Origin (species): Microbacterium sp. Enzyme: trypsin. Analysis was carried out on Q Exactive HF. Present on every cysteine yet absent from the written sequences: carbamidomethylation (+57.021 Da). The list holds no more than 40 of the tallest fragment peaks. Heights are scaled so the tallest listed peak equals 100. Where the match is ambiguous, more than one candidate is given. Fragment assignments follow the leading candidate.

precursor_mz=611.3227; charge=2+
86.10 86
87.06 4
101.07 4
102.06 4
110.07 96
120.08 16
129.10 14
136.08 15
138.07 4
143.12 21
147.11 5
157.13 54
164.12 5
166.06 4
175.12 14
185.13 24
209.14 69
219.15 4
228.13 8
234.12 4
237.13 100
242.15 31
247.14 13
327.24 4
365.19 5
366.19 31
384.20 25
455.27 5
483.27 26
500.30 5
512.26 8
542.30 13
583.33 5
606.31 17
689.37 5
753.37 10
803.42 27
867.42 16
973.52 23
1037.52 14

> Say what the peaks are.
y1 +R 175.12
y5 606.31
y6 +F 753.37
y7 +N 867.42
y9 +GL 1037.52
b2 +AI 185.13
b3 +G 242.15
y5-CH4SO 542.30
y6-CH4SO 689.37
y7-CH4SO 803.42
y9-CH4SO 973.52
a2 157.13
immonium L/I 86.10
immonium N 87.06
immonium Q 101.07
immonium F 120.08

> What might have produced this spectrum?
AIGLNFGQVM[Oxidation]R
Reliability: 99%

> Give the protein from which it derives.
Amino acid ABC transporter permease (NMQ05_06640, A0ACD4B9R8, Microbacterium maritypicum), residues 121 to 131; the same sequence is also encoded elsewhere (other genes: 2).

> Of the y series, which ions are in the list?
y1, y5, y6, y7 and y9.